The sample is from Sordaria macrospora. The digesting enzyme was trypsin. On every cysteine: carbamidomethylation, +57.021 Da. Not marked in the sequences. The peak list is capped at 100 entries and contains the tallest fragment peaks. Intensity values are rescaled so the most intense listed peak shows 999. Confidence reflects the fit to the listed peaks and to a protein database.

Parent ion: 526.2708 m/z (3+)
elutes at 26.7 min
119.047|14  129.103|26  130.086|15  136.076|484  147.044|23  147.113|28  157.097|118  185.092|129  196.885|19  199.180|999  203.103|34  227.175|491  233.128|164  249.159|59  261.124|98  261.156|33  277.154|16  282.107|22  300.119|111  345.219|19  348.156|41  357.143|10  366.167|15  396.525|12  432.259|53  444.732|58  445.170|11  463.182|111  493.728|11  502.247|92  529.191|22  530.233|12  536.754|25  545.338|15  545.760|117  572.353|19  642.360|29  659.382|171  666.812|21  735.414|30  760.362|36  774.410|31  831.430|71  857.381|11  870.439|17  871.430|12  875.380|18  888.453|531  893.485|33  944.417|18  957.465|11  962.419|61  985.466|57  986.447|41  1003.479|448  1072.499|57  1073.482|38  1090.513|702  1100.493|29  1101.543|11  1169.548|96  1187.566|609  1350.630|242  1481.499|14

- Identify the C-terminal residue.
  K = lysine.

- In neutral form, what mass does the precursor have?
  It is 1575.791 Da, since (m/z − 1.00728) × 3 gives that value.

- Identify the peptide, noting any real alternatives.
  {"IIYPSN(deam)GGDNIREK": "almost certain"}

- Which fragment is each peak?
  129.103,y_1-H2O
130.086,y_1-NH3
136.076,immonium Y
147.113,y_1
157.097,PS-CO internal
185.092,PS internal
199.180,a_2
227.175,b_2
233.128,YP-CO internal
249.159,IY-CO internal
261.124,YP internal
277.154,IY internal
282.107,PSN(deam)-H2O internal
300.119,PSN(deam) internal
348.156,YPS internal
357.143,PSN(deam)G internal
396.525,y_11+++
432.259,y_3
444.732,y_8++
463.182,YPSN(deam) internal
493.728,y_9-NH3++
502.247,y_9++
529.191,PSN(deam)GGD internal
536.754,y_10-H2O++
545.338,y_4
545.760,y_10++
642.360,y_5-NH3
659.382,y_5
666.812,y_12-H2O++
774.410,y_6
831.430,y_7
870.439,y_8-H2O
871.430,y_8-NH3
888.453,y_8
985.466,y_9-H2O
986.447,y_9-NH3
1003.479,y_9
1072.499,y_10-H2O
1073.482,y_10-NH3
1090.513,y_10
1169.548,y_11-H2O
1187.566,y_11
1350.630,y_12